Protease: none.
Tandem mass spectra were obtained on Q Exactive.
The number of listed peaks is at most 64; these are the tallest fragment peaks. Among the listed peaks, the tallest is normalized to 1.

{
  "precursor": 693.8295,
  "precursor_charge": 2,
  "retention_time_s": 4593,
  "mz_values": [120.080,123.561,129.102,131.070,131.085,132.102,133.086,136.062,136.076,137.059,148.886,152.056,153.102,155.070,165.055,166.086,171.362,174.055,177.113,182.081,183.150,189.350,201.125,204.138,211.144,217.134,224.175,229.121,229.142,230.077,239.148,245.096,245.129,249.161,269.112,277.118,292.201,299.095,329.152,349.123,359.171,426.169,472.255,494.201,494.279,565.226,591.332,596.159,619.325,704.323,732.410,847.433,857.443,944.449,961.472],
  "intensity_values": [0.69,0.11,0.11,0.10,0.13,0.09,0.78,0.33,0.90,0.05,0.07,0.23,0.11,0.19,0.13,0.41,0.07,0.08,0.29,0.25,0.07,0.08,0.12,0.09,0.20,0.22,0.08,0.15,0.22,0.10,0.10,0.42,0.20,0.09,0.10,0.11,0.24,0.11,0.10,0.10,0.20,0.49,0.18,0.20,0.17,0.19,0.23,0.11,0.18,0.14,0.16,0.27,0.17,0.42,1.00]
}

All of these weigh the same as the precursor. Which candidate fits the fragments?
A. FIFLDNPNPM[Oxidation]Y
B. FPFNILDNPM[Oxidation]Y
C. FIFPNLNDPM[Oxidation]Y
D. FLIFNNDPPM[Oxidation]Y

Answer: B
The matched b and y ions number 4 for A, 7 for B, 5 for C and 3 for D.

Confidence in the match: 99%
Peak assignments:
ion	m/z
b_8	961.472
imm. Y	136.076
imm. F	120.080
y_3	426.169
b_8-NH3	944.449
b_7	847.433
y_1	182.081
a_5	591.332
a_2	217.134
internal PFN	359.171
b_2	245.129
internal PFNI	472.255
b_5	619.325
b_6	732.410
y_6-CH4SO	704.323